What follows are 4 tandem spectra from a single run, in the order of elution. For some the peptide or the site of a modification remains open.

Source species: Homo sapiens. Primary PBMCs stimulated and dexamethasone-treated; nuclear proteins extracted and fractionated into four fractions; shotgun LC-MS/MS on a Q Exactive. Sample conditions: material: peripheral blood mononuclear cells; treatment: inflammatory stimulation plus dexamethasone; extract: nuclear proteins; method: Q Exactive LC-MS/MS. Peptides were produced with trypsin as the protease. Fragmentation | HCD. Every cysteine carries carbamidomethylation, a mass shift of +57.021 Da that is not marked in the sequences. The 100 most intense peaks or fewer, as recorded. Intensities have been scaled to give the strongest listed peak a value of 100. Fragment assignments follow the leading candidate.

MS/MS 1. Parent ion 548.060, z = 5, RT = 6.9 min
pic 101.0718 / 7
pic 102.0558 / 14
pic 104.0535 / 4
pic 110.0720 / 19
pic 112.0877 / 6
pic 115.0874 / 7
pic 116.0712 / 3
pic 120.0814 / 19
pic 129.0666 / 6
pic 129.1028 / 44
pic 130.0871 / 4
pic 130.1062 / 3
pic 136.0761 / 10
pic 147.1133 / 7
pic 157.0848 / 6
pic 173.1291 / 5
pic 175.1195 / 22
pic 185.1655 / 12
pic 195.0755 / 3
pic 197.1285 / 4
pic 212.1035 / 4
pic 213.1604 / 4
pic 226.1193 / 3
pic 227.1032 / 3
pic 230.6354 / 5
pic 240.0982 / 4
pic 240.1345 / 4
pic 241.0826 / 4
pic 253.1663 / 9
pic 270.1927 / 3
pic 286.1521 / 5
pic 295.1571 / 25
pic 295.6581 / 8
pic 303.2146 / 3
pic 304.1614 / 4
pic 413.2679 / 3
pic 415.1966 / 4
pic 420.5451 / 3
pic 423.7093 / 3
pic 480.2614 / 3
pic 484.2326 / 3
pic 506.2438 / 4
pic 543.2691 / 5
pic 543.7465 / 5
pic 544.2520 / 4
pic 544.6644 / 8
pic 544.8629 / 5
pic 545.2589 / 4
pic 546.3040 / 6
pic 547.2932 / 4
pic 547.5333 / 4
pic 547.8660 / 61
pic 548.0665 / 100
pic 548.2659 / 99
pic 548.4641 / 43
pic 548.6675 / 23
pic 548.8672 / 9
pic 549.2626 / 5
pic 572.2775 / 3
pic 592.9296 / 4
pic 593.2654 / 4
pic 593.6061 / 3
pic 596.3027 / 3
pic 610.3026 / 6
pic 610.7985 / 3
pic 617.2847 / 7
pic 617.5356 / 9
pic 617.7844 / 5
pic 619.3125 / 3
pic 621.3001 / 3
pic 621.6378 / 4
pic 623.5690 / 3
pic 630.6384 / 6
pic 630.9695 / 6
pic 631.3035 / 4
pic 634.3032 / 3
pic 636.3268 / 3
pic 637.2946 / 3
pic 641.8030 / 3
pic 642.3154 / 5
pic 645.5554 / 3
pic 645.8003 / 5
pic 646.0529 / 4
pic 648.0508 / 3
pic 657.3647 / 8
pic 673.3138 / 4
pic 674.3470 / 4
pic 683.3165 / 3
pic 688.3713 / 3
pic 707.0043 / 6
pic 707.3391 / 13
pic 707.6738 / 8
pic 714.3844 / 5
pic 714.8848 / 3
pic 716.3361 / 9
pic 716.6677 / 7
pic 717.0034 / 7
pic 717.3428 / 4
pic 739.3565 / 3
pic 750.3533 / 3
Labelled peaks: 175.1195 (y_1); 304.1614 (y_2); 230.6354 (y_3²⁺); 295.1571 (y_4²⁺); 423.7093 (y_6²⁺); 270.1927 (b_2); 546.3040 (b_4); 480.2614 (b_7²⁺); 610.3026 (b_9²⁺); 286.1521 (y_2-H2O); 572.2775 (y_4-NH3); 415.1966 (y_6-NH3²⁺); 543.7465 (y_8-H2O²⁺); 750.3533 (y_11-H2O²⁺); 253.1663 (b_2-NH3); 544.6644 (p-NH3⁵⁺); 548.0665 (p⁵⁺); 101.0718 (Imm-Q); 102.0558 (Imm-E); 104.0535 (Imm-M); 112.0877 (Imm-R-NH3); 120.0814 (Imm-F); 295.6581 (y_4²⁺ M+1); 544.2520 (y_8-H2O²⁺ M+1); 544.8629 (p-NH3⁵⁺ M+1); 548.2659 (p⁵⁺ M+1); 548.4641 (p⁵⁺ M+2); 548.6675 (p⁵⁺ M+3); 610.7985 (b_9²⁺ M+1)
Best match: LRFEQERMEQERQ[Deamidated]EQEERER, low, 50%; or LRFEQERMEQ[Deamidated]ERQEQEERER, very low, 20%; or LRFEQERMEQERQEQ[Deamidated]EERER, very low, 20%; or LRFEQERMEQERQEQEERER isolated at M+1, very low, 5%

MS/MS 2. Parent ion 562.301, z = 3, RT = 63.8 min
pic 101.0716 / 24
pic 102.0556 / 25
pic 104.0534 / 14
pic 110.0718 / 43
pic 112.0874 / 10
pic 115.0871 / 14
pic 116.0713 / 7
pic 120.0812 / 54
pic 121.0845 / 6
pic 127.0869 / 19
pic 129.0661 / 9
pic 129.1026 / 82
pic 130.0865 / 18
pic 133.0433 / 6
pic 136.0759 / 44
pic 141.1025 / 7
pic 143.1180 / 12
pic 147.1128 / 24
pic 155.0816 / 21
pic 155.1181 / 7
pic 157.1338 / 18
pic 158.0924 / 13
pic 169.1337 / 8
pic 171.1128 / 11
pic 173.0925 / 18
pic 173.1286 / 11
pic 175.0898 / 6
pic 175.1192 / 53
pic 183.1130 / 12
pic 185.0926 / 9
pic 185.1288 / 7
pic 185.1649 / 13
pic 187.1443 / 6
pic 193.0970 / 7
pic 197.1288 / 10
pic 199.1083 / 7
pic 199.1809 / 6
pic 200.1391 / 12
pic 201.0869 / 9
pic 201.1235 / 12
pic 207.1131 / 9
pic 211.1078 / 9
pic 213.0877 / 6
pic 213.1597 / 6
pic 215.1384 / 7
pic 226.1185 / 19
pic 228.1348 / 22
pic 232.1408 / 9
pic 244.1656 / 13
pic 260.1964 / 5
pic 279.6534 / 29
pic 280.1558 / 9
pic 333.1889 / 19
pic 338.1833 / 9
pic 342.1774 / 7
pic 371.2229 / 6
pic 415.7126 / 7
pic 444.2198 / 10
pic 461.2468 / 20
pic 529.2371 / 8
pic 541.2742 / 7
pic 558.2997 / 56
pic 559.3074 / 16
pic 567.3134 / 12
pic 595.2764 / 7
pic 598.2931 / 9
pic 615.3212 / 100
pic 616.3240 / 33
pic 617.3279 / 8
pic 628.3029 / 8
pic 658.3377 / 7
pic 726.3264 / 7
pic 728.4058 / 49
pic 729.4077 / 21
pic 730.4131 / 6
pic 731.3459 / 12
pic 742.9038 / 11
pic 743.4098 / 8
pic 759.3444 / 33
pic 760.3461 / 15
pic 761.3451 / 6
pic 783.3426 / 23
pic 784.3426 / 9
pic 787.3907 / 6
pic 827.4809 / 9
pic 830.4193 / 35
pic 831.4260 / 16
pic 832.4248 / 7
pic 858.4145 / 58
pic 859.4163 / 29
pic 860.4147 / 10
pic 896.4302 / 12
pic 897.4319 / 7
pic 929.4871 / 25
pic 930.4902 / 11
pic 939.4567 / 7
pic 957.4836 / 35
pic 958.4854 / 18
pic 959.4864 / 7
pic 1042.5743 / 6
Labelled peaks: 175.1192 (y_1); 232.1408 (y_2); 333.1889 (y_3); 461.2468 (y_4); 558.2997 (y_5); 279.6534 (y_5²⁺); 615.3212 (y_6); 728.4058 (y_7); 827.4809 (y_8); 742.9038 (y_14²⁺); 201.0869 (b_2); 529.2371 (b_5); 628.3029 (b_6); 759.3444 (b_7); 858.4145 (b_8); 957.4836 (b_9); 158.0924 (y_1-NH3); 444.2198 (y_4-NH3); 541.2742 (y_5-NH3); 598.2931 (y_6-NH3); 173.0925 (a_2); 731.3459 (a_7); 830.4193 (a_8); 929.4871 (a_9); 101.0716 (Imm-Q); 102.0556 (Imm-E); 104.0534 (Imm-M); 112.0874 (Imm-R-NH3); 280.1558 (y_5²⁺ M+1); 559.3074 (y_5 M+1); 616.3240 (y_6 M+1); 617.3279 (y_6 M+2); 729.4077 (y_7 M+1); 730.4131 (y_7 M+2); 743.4098 (y_14²⁺ M+1); 760.3461 (b_7 M+1); 761.3451 (b_7 M+2); 831.4260 (a_8 M+1); 832.4248 (a_8 M+2); 859.4163 (b_8 M+1); 860.4147 (b_8 M+2); 930.4902 (a_9 M+1); 958.4854 (b_9 M+1); 959.4864 (b_9 M+2)
Best match: AEGDRVMVVLGPQTGR, high, 99%
PTMs: none; Matched intensity: 55%; Backbone bonds with an ion: 12 of 15; Residues whose order the peaks leave open: A1-E2, G3-R5

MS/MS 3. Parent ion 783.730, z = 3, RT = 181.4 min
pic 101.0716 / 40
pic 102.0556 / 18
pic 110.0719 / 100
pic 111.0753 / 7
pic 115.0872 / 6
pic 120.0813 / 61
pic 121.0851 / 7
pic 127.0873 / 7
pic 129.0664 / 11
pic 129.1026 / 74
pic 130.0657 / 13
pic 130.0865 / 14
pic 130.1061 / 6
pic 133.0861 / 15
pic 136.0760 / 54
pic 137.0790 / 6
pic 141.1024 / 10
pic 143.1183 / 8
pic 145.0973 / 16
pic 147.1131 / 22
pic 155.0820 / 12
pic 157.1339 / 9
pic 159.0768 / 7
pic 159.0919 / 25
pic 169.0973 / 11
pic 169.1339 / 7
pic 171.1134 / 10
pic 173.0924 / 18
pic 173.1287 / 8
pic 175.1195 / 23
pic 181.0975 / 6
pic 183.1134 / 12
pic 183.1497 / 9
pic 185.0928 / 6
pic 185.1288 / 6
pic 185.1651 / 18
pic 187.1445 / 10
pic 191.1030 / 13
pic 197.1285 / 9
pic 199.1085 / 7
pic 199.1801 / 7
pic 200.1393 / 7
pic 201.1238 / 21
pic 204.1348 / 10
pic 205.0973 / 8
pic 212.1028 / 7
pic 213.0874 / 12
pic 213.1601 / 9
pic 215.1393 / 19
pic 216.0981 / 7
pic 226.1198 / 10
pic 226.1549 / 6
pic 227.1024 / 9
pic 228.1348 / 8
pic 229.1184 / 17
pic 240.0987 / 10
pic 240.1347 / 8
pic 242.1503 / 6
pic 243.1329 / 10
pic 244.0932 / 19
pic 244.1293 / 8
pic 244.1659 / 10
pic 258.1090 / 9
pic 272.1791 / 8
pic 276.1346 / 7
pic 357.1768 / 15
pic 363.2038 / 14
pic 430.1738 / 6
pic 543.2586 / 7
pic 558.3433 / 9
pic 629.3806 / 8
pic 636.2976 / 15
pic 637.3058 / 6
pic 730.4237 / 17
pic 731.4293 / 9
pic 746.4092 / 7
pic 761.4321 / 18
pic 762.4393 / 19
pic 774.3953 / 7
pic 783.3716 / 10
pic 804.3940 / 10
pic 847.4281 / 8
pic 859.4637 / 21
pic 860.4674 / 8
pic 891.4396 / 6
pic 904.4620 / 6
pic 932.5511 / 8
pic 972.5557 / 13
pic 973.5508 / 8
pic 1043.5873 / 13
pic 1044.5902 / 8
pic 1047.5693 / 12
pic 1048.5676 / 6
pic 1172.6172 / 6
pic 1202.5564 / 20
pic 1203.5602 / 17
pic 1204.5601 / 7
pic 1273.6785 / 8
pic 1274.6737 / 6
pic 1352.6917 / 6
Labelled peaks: 147.1131 (y_1); 244.1659 (y_2); 558.3433 (y_5); 629.3806 (y_6); 730.4237 (y_7); 859.4637 (y_8); 972.5557 (y_9); 1043.5873 (y_10); 1172.6172 (y_11); 1273.6785 (y_12); 847.4281 (y_15²⁺); 229.1184 (b_2); 357.1768 (b_3); 543.2586 (b_4); 129.1026 (y_1-H2O); 130.0865 (y_1-NH3); 226.1549 (y_2-H2O); 774.3953 (y_14-NH3²⁺); 201.1238 (a_2); 430.1738 (int(DQW)); 101.0716 (Imm-Q); 102.0556 (Imm-E); 136.0760 (Imm-Y); 159.0919 (Imm-W); 130.1061 (y_1-H2O M+1); 137.0790 (Imm-Y M+1); 731.4293 (y_7 M+1); 860.4674 (y_8 M+1); 973.5508 (y_9 M+1); 1044.5902 (y_10 M+1); 1274.6737 (y_12 M+1)
Best match: IDQWLEQYTQ[Deamidated]AIETAGRTPK, fairly high, 95%
PTMs: deamidation on Q10; Matched intensity: 36%; Backbone bonds with an ion: 14 of 19; Residues whose order the peaks leave open: I1-D2, E6-Y8, G16-T18

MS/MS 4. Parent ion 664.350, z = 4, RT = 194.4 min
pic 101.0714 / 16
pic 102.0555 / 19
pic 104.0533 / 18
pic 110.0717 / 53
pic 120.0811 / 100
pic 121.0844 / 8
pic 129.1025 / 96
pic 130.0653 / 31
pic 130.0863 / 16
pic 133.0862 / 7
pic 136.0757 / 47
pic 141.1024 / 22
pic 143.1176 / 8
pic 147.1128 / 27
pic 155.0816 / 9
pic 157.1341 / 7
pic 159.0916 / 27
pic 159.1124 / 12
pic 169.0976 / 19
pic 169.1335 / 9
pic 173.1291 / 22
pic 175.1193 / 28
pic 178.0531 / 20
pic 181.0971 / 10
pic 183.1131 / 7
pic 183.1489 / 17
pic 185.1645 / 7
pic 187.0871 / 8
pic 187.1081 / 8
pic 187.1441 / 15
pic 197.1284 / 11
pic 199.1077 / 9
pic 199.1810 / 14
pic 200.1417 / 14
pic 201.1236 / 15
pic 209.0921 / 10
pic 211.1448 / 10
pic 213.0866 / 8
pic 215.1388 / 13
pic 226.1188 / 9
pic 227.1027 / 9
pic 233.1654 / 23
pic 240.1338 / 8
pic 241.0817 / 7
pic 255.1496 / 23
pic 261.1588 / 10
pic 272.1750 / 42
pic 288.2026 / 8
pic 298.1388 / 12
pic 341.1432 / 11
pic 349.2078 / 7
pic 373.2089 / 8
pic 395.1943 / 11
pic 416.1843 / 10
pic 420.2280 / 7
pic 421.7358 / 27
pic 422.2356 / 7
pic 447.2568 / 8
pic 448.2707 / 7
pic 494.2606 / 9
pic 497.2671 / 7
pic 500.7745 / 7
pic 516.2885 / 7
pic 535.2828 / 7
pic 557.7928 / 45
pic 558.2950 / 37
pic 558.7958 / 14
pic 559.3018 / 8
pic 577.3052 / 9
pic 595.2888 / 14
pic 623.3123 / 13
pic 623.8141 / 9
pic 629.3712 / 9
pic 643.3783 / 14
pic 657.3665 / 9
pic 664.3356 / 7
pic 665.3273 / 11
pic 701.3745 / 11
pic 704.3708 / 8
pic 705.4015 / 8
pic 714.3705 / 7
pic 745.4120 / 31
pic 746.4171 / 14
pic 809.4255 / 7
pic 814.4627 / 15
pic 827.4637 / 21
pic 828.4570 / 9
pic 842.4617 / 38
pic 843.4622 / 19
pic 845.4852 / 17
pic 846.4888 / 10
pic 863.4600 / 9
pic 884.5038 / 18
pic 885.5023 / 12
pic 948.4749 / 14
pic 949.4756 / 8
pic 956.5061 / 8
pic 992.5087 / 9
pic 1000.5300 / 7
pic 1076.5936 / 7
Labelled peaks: 147.1128 (y_1); 349.2078 (y_3); 745.4120 (y_7); 373.2089 (y_7²⁺); 842.4617 (y_8); 421.7358 (y_8²⁺); 956.5061 (y_9); 227.1027 (b_2); 129.1025 (y_1-H2O); 130.0863 (y_1-NH3); 209.0921 (b_2-H2O); 629.3712 (b_6-H2O); 102.0555 (a_1); 199.1077 (a_2); 298.1388 (int(PAE)); 395.1943 (int(PPAE)); 494.2606 (int(PPAEV)); 701.3745 (int(PPIQQH)); 101.0714 (Imm-Q); 104.0533 (Imm-M); 110.0717 (Imm-H); 159.0916 (Imm-W); 422.2356 (y_8²⁺ M+1); 746.4171 (y_7 M+1); 843.4622 (y_8 M+1)
Best match: EPLPPIQQHIWNMLNPPAEVTTK isolated at M+1, medium, 80%; or EPLPPIQQHIWN[Deamidated]MLNPPAEVTTK, very low, 5%